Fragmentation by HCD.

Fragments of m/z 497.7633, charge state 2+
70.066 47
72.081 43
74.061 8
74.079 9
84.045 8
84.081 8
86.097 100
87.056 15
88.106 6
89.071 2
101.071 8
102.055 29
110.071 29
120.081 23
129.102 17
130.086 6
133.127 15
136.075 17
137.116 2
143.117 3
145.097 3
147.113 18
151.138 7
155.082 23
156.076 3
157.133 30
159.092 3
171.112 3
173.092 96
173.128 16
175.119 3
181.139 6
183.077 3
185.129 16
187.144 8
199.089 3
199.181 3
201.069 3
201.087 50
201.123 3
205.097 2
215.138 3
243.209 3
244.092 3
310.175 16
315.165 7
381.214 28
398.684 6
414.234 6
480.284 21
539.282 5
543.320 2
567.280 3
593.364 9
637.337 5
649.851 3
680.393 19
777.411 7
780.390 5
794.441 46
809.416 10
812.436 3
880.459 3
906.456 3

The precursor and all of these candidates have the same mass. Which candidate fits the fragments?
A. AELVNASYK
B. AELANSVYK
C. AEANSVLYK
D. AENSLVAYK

Best fit: D
Count of matched b and y ions: 4 for A, 4 for B, 4 for C and 8 for D.

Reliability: 99%
Labelled peaks: immonium L/I = 86.097, a2 = 173.092, b2 = 201.087, y7 = 794.441, immonium V = 72.081, immonium E = 102.055, y3 = 381.214, y4 = 480.284, y6 = 680.393, y1 = 147.113, immonium Y = 136.075, y1-18 = 129.102, internal-SL-28 = 173.128, y2 = 310.175, immonium N = 87.056, y5 = 593.364, immonium E-18 = 84.045, immonium K-17 = 84.081, y7-17 = 777.411, internal-NSL = 315.165, y1-17 = 130.086, internal-NSLV = 414.234, internal-VA-28 = 143.117, internal-EN = 244.092, internal-SL = 201.123, internal-VA = 171.112, b2-18 = 183.077, y8-17 = 906.456